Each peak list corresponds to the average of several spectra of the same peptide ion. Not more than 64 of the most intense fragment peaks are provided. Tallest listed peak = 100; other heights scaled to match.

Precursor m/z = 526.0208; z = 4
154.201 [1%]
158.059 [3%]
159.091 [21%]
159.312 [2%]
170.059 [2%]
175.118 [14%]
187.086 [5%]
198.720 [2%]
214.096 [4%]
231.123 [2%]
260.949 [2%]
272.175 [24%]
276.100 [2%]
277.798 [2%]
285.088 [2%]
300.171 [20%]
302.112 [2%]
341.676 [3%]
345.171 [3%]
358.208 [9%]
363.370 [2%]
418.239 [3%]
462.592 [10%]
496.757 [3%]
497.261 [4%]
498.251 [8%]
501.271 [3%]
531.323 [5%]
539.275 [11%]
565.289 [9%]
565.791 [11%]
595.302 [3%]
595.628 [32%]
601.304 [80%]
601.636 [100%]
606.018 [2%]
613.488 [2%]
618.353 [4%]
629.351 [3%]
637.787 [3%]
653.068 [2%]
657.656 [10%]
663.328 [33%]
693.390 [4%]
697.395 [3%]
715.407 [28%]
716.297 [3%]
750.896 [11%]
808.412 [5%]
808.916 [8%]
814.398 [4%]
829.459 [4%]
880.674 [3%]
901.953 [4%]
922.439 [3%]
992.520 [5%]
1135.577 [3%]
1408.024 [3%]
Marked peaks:
175.118	y1 +R
418.239	y3 +KD
531.323	y4 +L
618.353	y5 +S
715.407	y6 +P
358.208	y6 2+
829.459	y7 +N
992.520	y8 +Y
496.757	y8 2+
565.289	y9 2+ +H
693.390	y11 2+ +KK
462.592	y11 3+
750.896	y12 2+ +D
808.412	y13 2+ +D
539.275	y13 3+
601.304	y14 3+ +W
663.328	y15 3+ +W
300.171	b2 +IW
716.297	b5 +WDD
697.395	y6-H2O
272.175	a2
302.112	int WD
159.091	W immonium
565.791	y9 2+ isotope
601.636	y14 3+ isotope
808.916	y13 2+ isotope
Ranking:
- IWWDDKKHYNPSLKDR (near certain)
Elemental formula: C97H141N27O26 | Calculated monoisotopic mass: 2100.0541 Da | Share of listed intensity explained: 77%

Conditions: Peptides were fragmented with HCD.